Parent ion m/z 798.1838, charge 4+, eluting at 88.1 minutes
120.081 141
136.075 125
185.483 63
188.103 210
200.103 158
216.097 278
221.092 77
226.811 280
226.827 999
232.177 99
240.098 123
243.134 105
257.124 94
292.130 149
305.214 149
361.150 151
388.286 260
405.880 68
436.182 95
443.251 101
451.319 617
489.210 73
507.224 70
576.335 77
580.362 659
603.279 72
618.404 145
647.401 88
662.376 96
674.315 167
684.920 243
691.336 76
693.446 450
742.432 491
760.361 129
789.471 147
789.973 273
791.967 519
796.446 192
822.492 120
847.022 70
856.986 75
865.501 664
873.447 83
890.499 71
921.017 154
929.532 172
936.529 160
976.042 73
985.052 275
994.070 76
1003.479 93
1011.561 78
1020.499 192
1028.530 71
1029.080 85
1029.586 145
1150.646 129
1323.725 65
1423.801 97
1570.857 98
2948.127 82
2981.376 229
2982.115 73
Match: NTYGALASLELAQQFVDK(+304.21)NELEK(+304.21) (99%)
Mods: a TMTpro tag on K18 and a TMTpro tag on K23
Calculated monoisotopic mass: 3188.7214 Da
Share of listed intensity explained: 66%
Observed mass: 3188.706 Da
Order not shown by the fragments: N1-T2, Y3-G4, L6-A7, S8-E10, A12-Q13
Interpreted peaks:
120.081 141 imm(F)
136.075 125 imm(Y)
185.483 63 ?
188.103 210 a2+
200.103 158 int AQ
216.097 278 b2+
221.092 77 int YG
226.811 280 ?
226.827 999 ?
232.177 99 ?
240.098 123 ?
243.134 105 int LE
257.124 94 int QQ
292.130 149 int YGA
305.214 149 whole tag
361.150 151 b3-H2O+
388.286 260 ?
405.880 68 ?
436.182 95 b4+
443.251 101 int SLEL
451.319 617 y1+
489.210 73 b5-H2O+
507.224 70 b5+
576.335 77 ?
580.362 659 y2+
603.279 72 b6-NH3+
618.404 145 ?
647.401 88 int VDK(+304.21)
662.376 96 int DK(+304.21)N
674.315 167 b7-NH3+
684.920 243 y6++
691.336 76 b7+
693.446 450 y3+
742.432 491 y7++
760.361 129 b8-H2O+
789.471 147 ?
789.973 273 ?
791.967 519 y8++
796.446 192 ?
822.492 120 y4+
847.022 70 ?
856.986 75 y9-NH3++
865.501 664 y9++
873.447 83 b9-H2O+
890.499 71 ?
921.017 154 y10-NH3++
929.532 172 y10++
936.529 160 y5+
976.042 73 ?
985.052 275 y11-NH3++
994.070 76 ?
1003.479 93 b10-NH3+
1011.561 78 ?
1020.499 192 b10+
1028.530 71 ?
1029.080 85 y12++
1029.586 145 y12++ iso1
1150.646 129 ?
1323.725 65 ?
1423.801 97 ?
1570.857 98 ?
2948.127 82 ?
2981.376 229 ?
2982.115 73 ?

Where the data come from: The protease used was trypsin. The peptides were measured on Orbitrap Fusion Lumos.